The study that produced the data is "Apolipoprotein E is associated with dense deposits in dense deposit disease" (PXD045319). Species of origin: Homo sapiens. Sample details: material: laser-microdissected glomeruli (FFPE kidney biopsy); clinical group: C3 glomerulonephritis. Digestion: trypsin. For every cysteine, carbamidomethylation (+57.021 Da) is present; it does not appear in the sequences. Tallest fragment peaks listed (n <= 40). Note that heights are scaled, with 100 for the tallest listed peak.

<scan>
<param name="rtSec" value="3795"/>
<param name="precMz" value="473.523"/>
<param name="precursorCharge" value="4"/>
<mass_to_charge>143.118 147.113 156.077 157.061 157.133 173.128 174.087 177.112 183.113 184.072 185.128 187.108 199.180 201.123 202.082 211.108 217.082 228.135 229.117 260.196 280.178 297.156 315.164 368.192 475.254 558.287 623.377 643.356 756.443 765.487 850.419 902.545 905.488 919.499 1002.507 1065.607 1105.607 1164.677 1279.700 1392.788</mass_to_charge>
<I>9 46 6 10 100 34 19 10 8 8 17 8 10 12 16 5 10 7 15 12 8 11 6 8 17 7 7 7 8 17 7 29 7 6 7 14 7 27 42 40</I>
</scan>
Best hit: ALNSIIDVYHK[+14.0157]YSLIK - 90%
PTMs: methylation on K11; Chemical formula: C89H143N21O24; Theoretical neutral mass: 1890.0615 Da; Share of listed intensity explained: 78%; Bonds covered: 10 of 15; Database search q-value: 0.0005; Protein match: Protein S100-A8 (S100A8, P05109); Position in protein: 8-23; Species: Homo sapiens; Residues whose order the peaks leave open: A1-L2, N3-I5, Y12-L14
Labelled peaks:
147.113,y1
157.133,a2
173.128,internal SI-28
174.087,internal NS-28
183.113,internal SI-18
184.072,internal NS-18
185.128,b2
201.123,internal SI
202.082,internal NS
228.135,internal LN
229.117,internal ID
260.196,y2
280.178,internal HK[+14.0157]
297.156,internal LNS-18
315.164,internal LNS
368.192,b4-18
623.377,y5
765.487,y6
902.545,y7
1065.607,y8
1164.677,y9
1279.700,y10
1392.788,y11